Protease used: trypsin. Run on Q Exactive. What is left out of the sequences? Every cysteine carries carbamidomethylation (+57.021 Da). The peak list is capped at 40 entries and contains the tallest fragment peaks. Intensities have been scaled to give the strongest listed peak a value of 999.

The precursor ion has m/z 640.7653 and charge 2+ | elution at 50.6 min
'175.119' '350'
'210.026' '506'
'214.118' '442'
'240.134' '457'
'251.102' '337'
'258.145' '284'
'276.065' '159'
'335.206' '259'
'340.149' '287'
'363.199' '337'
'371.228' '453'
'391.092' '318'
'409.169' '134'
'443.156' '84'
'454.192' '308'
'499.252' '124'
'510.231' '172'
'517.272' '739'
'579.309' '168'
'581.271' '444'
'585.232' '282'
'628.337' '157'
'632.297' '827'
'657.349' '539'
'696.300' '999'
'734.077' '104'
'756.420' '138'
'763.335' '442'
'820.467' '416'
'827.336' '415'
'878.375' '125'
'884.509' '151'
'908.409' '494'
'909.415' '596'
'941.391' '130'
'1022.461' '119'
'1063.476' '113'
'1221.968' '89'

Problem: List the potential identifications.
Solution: [-17.0265]-QEVNMDAM[+15.9949]STR
ID confidence: confident
Competing matches: none found

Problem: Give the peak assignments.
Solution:
y1 +R: 175.119
y3 +ST: 363.199
y4 +M[+15.9949]: 510.231
y5 +A: 581.271
y6 +D: 696.300
y7 +M: 827.336
y8 +N: 941.391
b3 +[-17.0265]-QEV: 340.149
b4 +N: 454.192
b5 +M: 585.232
y5-CH4SO: 517.272
y6-CH4SO: 632.297
y7-CH4SO: 763.335